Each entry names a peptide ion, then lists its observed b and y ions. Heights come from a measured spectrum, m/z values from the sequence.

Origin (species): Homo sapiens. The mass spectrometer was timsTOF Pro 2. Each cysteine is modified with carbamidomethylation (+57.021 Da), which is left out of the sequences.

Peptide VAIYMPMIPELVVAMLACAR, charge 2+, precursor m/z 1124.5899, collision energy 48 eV
447.260 | 34 b4
477.224 | 93 y4
578.301 | 72 b5
590.308 | 49 y5
675.353 | 15 b6
792.385 | 64 y7
891.454 | 15 y8
1103.606 | 18 y10
1329.702 | 100 y12
1670.879 | 57 y15

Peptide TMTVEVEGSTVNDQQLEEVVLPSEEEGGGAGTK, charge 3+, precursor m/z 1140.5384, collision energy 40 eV
433.241 | 27 y5
490.262 | 60 y6
547.283 | 41 y7
559.752 | 38 y12²⁺
562.254 | 12 b5
616.294 | 100 y13²⁺
661.323 | 71 b6
676.326 | 72 y8
715.362 | 25 y15²⁺
790.365 | 57 b7
805.369 | 80 y9
847.387 | 24 b8
934.411 | 14 y10
934.419 | 54 b9
1086.519 | 12 y21²⁺
1118.496 | 84 y12
1134.535 | 32 b11
1231.580 | 24 y13
1315.625 | 56 y26²⁺
1330.649 | 11 y14
1429.717 | 23 y15

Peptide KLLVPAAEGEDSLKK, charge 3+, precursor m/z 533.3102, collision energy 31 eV
275.208 | 41 y2
454.339 | 16 b4
488.751 | 65 y9²⁺
524.269 | 43 y10²⁺
551.392 | 17 b5
572.796 | 17 y11²⁺
590.351 | 100 y5
622.429 | 70 b6
693.466 | 16 b7
776.415 | 36 y7
905.457 | 41 y8
1047.532 | 22 y10

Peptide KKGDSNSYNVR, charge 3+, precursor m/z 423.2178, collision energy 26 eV
274.187 | 40 y2
388.230 | 100 y3
429.246 | 34 b4
516.278 | 34 b5
551.294 | 52 y4
630.321 | 21 b6
638.326 | 29 y5
717.353 | 18 b7
752.369 | 50 y6

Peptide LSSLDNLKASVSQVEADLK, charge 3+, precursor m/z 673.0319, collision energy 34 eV
260.197 | 57 y2
375.224 | 66 y3
446.261 | 100 y4
515.282 | 26 b10²⁺
575.304 | 61 y5
630.309 | 83 b6
637.851 | 36 y12²⁺
674.372 | 25 y6
786.417 | 10 b15²⁺
802.430 | 24 y7
889.463 | 31 y8
908.986 | 29 y17²⁺
952.502 | 27 y18²⁺
988.531 | 12 y9
1029.557 | 53 b10
1075.563 | 24 y10
1128.626 | 26 b11
1146.600 | 36 y11
1274.695 | 42 y12

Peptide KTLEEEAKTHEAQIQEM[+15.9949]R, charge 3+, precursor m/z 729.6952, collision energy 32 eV
230.150 | 7 b2
322.154 | 27 y2
343.234 | 6 b3
472.277 | 16 b4
579.255 | 49 y4
579.272 | 29 y9²⁺
584.304 | 44 b10²⁺
629.796 | 7 y10²⁺
648.825 | 27 b11²⁺
684.344 | 26 b12²⁺
692.340 | 16 y5
693.843 | 39 y11²⁺
729.362 | 14 y12²⁺
730.362 | 100 b6
748.373 | 25 b13²⁺
793.883 | 18 y13²⁺
801.399 | 30 b7
804.915 | 56 b14²⁺
820.398 | 7 y6
858.404 | 30 y14²⁺
891.435 | 22 y7
979.468 | 27 y16²⁺
1029.992 | 21 y17²⁺
1030.542 | 39 b9

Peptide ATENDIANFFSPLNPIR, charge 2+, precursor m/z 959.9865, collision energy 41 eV
385.256 | 77 y3
499.299 | 31 y4
531.205 | 86 b5
612.383 | 36 y5
644.289 | 59 b6
709.436 | 100 y6
715.326 | 10 b7
796.468 | 32 y7
829.369 | 55 b8
943.536 | 60 y8
976.437 | 30 b9
1090.604 | 42 y9
1123.505 | 10 b10
1204.647 | 56 y10
1210.537 | 23 b11
1275.684 | 39 y11
1388.769 | 28 y12
1420.674 | 22 b13
1503.795 | 22 y13
1534.717 | 26 b14
1617.838 | 56 y14